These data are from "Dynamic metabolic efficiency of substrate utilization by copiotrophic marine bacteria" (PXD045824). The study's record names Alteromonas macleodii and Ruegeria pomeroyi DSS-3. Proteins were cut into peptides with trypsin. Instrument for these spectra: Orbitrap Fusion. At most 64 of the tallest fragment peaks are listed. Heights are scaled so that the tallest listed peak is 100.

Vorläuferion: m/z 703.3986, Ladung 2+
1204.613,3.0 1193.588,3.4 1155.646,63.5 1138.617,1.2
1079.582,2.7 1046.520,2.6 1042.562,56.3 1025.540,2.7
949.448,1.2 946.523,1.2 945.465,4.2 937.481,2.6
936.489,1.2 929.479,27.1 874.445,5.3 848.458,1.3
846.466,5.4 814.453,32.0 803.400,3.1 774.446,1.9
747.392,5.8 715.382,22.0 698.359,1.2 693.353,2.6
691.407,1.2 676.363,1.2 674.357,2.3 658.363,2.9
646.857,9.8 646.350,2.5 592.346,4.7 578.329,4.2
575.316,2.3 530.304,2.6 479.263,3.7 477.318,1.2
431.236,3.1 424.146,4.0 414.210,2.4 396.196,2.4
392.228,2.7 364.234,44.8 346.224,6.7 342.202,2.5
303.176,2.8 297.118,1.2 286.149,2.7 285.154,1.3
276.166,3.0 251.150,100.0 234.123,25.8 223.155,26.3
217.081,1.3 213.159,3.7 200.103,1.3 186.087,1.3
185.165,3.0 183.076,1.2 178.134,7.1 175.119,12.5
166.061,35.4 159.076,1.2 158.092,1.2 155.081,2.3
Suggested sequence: IHILDVGQVQQR (prob. 0.99)
Chemical formula: C61H104N20O18
Theoretical neutral mass: 1404.7837 Da
Matched intensity: 75%
Protein match: Tol-Pal system protein TolB (tolB, Q5LNU4)
Residues: 231-242
Precursor neutral mass: 1404.783 Da
Order not shown by the fragments: none
Annotation: y1-17 at 158.092, y1 at 175.119, int(GQ) at 186.087, a2 at 223.155, b2 at 251.150, int(VGQ) at 285.154, y2-17 at 286.149, y2 at 303.176, int(ILD) at 342.202, b3-18 at 346.224, b3 at 364.234, y3-17 at 414.210, y3 at 431.236, b4 at 477.318, int(HILD) at 479.263, y4 at 530.304, y10^2 at 578.329, b5 at 592.346, y11^2 at 646.857, y5 at 658.363, b6 at 691.407, y6-17 at 698.359, y6 at 715.382, y7 at 814.453, y8 at 929.479, y9-17 at 1025.540, y9 at 1042.562, y10-17 at 1138.617, y10 at 1155.646